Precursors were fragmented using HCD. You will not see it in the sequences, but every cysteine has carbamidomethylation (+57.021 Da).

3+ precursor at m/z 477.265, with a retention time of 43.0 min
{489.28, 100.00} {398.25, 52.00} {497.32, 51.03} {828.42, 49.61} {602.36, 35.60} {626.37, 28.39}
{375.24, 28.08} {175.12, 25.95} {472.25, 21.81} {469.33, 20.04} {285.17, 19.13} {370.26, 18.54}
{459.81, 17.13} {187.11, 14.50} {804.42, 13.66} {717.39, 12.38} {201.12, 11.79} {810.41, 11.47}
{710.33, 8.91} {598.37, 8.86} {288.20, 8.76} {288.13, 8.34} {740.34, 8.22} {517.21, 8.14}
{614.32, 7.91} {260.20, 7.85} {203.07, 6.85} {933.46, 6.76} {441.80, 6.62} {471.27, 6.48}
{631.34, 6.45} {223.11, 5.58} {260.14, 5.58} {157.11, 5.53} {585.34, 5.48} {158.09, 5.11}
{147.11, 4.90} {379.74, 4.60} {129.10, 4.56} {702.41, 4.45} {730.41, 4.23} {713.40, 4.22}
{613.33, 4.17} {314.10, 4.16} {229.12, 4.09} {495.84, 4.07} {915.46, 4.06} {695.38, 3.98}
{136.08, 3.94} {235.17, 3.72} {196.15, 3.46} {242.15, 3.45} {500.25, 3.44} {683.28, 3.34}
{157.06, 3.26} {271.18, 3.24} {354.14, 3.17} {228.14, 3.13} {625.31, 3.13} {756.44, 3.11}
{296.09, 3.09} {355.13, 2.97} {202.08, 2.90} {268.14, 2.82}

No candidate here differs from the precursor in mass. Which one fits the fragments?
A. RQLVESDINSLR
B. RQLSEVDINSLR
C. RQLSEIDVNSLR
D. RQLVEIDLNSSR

The answer is A.

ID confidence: high
Peak assignments:
- y1, 175.12
- y2, 288.20
- y3, 375.24
- y4, 489.28
- y5, 602.36
- y6, 717.39
- y7, 804.42
- y8, 933.46
- b2, 285.17
- b3, 398.25
- b4, 497.32
- b5, 626.37
- b6, 713.40
- b7, 828.42
- y1-H2O, 157.11
- y1-NH3, 158.09
- y2-NH3, 271.18
- y4-H2O, 471.27
- y4-NH3, 472.25
- y5-NH3, 585.34
- y8-H2O, 915.46
- b2-NH3, 268.14
- b6-H2O, 695.38
- b7-H2O, 810.41
- a3, 370.26
- a4, 469.33
- a5, 598.37
- int(SL), 201.12
- int(NS), 202.08
- int(SD), 203.07
- int(IN), 228.14
- int(VE), 229.12
- int(QL), 242.15